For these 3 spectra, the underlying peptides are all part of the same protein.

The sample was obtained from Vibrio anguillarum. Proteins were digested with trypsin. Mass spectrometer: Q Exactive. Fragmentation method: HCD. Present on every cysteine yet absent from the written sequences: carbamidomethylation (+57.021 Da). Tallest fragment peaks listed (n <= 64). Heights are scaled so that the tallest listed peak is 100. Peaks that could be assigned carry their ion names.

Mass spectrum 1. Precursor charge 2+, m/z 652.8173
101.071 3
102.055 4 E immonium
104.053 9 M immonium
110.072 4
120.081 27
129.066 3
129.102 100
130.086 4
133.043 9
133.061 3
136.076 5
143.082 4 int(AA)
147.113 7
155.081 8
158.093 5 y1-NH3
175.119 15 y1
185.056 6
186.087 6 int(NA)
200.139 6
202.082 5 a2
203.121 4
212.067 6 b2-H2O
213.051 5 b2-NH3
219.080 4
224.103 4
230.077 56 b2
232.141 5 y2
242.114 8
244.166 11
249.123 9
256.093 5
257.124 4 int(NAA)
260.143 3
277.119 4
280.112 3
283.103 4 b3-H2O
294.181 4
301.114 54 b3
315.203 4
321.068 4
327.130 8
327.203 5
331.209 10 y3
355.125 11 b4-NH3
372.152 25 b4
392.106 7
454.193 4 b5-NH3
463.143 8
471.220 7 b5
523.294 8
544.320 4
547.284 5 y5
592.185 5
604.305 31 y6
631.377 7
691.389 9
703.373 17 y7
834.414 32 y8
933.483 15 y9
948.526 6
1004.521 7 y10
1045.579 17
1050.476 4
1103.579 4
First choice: DNAAVMVGSEVGR
Confidence: almost certain, 99%
Looks chimeric with: CCAAEDQAACFTEEAPK, charge 3, m/z 653.26; its peaks: y1 147.113 | y2 244.166 | y3 315.203 | b2 321.068 | b3 392.106 | b4 463.143 | b5 592.185

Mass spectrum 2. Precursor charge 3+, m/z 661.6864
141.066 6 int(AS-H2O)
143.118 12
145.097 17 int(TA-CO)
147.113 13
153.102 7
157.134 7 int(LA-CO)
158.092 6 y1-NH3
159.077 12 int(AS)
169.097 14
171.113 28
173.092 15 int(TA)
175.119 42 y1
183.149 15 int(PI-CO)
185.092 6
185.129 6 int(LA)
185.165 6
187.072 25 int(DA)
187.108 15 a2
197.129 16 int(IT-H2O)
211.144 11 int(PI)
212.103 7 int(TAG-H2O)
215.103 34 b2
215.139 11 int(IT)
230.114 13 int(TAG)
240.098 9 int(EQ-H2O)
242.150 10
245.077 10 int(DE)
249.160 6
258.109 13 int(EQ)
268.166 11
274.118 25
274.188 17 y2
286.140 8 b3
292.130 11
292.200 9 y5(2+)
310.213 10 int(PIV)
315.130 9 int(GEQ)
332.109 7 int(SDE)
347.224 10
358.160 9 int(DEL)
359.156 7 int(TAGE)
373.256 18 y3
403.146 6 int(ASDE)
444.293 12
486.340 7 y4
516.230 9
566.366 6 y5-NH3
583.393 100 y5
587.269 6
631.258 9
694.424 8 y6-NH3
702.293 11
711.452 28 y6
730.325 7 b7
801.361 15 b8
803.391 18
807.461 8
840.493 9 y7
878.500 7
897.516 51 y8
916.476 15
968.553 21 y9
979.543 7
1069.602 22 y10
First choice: VDASDELAITAGEQPIVVR
Confidence: almost certain, 99%

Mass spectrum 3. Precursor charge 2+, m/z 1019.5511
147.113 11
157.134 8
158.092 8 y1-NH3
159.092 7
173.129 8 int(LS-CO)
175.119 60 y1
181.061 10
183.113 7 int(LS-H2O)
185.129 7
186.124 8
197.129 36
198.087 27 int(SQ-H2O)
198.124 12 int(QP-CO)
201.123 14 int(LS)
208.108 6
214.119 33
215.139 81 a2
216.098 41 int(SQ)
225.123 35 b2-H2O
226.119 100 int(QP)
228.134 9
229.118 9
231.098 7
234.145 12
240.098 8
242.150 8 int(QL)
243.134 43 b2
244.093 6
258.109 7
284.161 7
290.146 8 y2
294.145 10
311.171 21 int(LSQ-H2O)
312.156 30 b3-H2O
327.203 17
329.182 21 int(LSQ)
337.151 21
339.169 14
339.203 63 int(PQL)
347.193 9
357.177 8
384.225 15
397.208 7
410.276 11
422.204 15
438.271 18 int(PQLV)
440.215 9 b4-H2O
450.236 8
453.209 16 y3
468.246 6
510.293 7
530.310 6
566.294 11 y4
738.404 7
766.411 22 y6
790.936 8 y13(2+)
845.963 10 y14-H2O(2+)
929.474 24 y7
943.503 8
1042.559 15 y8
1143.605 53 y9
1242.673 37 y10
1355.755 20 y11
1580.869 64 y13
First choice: ELSQPQLVTLYSLLYDR
Confidence: almost certain, 99%

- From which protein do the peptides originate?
  Phosphoribosylformylglycinamidine synthase (purL, A0AAW4AUM6).

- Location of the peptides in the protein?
  ELSQPQLVTLYSLLYDR (118-134), DNAAVMVGSEVGR (259-271), VDASDELAITAGEQPIVVR (961-979).

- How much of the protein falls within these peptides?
  Out of 1298 residues, 49; that is 4%.